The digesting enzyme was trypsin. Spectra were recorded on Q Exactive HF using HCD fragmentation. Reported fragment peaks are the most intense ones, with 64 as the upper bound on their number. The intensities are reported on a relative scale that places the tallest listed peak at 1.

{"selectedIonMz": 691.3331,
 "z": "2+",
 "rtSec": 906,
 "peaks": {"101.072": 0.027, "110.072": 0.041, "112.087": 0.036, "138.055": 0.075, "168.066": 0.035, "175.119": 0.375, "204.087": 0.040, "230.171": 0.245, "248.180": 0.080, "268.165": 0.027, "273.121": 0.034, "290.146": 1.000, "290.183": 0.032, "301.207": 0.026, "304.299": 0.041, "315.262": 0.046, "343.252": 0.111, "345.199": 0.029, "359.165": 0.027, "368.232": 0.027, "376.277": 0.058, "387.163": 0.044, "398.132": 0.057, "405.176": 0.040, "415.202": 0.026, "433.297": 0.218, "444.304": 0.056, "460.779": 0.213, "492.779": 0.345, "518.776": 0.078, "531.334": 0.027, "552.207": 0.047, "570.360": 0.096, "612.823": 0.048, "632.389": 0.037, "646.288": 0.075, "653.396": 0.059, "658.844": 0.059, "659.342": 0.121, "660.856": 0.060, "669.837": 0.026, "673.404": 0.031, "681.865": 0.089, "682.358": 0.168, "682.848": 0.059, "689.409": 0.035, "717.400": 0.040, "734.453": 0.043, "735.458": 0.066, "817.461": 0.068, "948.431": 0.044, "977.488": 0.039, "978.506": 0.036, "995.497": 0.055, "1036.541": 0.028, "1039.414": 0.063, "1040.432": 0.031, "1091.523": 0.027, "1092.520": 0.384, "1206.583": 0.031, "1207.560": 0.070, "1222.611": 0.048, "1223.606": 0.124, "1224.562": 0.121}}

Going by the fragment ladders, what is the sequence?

A neutral mass of 1380.652 Da follows from the precursor at m/z 691.3331 with charge 2+.

Stepping through the y ions from the C-terminus, beginning from water plus a proton (19.018):
y1 175.119: +156.101 = R
y2 290.146: +115.027 = D
y3 405.176: +115.030 = a gap consistent with D
y(n) 1039.414: +634.238 = an unresolved gap
From the final y ion to the full peptide (MH+): 342.24 = L/I with the terminal +229.16

b ions: N-terminus first, starting mass one proton (1.007):
b1 343.252: +342.245 = L/I with the terminal +229.16
b2 444.304: +101.052 = T
b3 531.334: +87.030 = S
b4 632.389: +101.055 = T
b5 689.409: +57.020 = G
b6 817.461: +128.052 = Q
b7 977.488: +160.027 = C(+57.02)
b8 1092.520: +115.032 = a gap consistent with D
b9 1207.560: +115.040 = D
MH+ - H2O - last b ion: 156.09 = R

Sequence with mass gaps: (+229.16)-LTSTGQC(+57.02){115.032}DR. L stands for leucine or isoleucine, which have the same mass.

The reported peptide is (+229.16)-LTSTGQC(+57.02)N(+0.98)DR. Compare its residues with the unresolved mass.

- N(+0.98): calculated 115.027, observed 115.032
Total: 1380.651 Da calculated, 1380.652 Da from the precursor.

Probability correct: 0.99
Fragment ions: y2 290.146; b8 1092.520; y1 175.119; whole tag 230.171; b1 343.252; b9 1207.560; b6 817.461; y9 1039.414; b2 444.304; a1 315.262; y3-H2O 387.163; y3 405.176; b7 977.488; b4 632.389; imm(R-NH3) 112.087; b5 689.409; y2-NH3 273.121; b3 531.334; imm(Q) 101.072